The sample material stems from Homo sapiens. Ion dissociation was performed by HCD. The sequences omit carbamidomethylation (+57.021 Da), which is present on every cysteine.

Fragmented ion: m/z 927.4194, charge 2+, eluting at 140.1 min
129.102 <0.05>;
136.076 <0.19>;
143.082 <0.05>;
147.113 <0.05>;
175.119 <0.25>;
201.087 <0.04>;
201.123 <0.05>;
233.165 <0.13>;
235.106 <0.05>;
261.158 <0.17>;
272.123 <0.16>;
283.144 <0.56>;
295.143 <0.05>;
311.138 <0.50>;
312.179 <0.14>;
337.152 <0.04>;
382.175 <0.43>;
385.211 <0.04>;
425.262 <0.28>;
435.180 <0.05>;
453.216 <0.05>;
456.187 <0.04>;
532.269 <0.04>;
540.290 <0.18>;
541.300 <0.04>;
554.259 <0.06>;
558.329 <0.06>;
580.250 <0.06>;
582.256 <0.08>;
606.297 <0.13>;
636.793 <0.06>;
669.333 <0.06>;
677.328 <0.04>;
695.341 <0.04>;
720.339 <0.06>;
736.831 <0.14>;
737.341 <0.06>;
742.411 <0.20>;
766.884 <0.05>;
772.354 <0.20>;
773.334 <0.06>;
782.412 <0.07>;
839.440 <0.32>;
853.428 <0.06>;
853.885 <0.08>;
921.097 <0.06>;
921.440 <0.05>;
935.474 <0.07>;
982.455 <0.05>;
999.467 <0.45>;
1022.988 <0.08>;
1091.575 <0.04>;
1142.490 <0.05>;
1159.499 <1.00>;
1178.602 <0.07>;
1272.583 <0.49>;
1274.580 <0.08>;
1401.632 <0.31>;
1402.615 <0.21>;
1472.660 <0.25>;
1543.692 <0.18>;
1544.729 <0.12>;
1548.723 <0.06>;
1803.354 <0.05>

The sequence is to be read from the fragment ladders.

In neutral form, the 2+ precursor at m/z 927.4194 has a mass of 1852.824 Da.

y series | from C-terminus | start H2O + H+ (19.018):
y1 175.119: +156.101 = R
y2 312.179: +137.060 = H
y3 425.262: +113.083 = L/I
y4 540.290: +115.028 = D
y5 669.333: +129.043 = E
y6 782.412: +113.079 = L/I
y7 839.440: +57.028 = G
y8 999.467: +160.027 = C(+57.02)
y9 1159.499: +160.032 = C(+57.02)
y10 1272.583: +113.084 = L/I
y11 1401.632: +129.049 = E
y12 1472.660: +71.028 = A
y13 1543.692: +71.032 = A
Going from the last y ion to the whole peptide (MH+): 310.14 = a gap, perhaps F + Y

Series: b; read from: N-terminus; start: a proton (1.007):
b2 311.138: +310.131 = a gap, perhaps F + Y
b3 382.175: +71.037 = A
b4 453.216: +71.041 = A
b5 582.256: +129.040 = E
b6 695.341: +113.085 = L/I

These steps get as far as [310.131]AAELCCGLEDLHR, leaving the gaps open. L = Leu or Ile.

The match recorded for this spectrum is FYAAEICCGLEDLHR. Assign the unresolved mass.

FY weighs 310.132, for the gap of 310.131.
Calculated mass 1852.824 Da; observed 1852.824 Da.

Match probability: 99%
Labelled peaks: y1 at 175.119; y2 at 312.179; y3 at 425.262; y4 at 540.290; y5 at 669.333; y6 at 782.412; y7 at 839.440; y8 at 999.467; y9 at 1159.499; y9++ at 580.250; y10 at 1272.583; y10++ at 636.793; y11 at 1401.632; y12 at 1472.660; y12++ at 736.831; y13 at 1543.692; y13++ at 772.354; y14++ at 853.885; b2 at 311.138; b3 at 382.175; b4 at 453.216; b5 at 582.256; b6 at 695.341; b6-H2O at 677.328; a2 at 283.144; a5 at 554.259; internal AA at 143.082; internal AE at 201.087; internal YA at 235.106; internal AAE at 272.123; internal AAEI at 385.211; immonium Y at 136.076